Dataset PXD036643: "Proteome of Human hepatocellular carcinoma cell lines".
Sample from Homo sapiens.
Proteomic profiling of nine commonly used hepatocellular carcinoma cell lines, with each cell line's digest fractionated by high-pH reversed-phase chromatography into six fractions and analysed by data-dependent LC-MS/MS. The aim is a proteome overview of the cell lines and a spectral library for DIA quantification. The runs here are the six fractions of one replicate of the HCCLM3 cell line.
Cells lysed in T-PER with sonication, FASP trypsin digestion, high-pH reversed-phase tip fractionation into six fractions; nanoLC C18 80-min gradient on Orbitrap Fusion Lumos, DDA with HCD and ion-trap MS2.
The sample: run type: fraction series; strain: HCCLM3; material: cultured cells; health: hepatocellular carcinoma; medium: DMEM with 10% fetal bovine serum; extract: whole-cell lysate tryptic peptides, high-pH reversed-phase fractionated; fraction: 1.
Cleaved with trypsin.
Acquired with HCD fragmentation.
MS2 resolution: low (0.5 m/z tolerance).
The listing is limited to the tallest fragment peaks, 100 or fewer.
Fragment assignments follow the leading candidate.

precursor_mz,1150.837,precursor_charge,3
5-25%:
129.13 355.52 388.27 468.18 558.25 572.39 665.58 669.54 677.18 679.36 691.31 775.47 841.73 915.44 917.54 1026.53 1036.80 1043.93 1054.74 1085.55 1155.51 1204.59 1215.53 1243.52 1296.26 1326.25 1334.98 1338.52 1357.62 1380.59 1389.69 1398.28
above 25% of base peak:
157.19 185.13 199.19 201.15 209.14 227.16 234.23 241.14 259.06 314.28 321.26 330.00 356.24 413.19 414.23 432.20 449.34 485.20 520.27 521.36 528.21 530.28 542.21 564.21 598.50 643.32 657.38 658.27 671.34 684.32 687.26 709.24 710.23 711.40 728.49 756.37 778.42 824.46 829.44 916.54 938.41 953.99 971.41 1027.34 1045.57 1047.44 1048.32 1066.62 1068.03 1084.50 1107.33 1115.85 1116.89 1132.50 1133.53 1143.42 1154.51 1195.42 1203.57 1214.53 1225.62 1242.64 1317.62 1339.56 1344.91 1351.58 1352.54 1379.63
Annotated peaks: -
Potential peptides: not identified
Observed mass: 3449.489 Da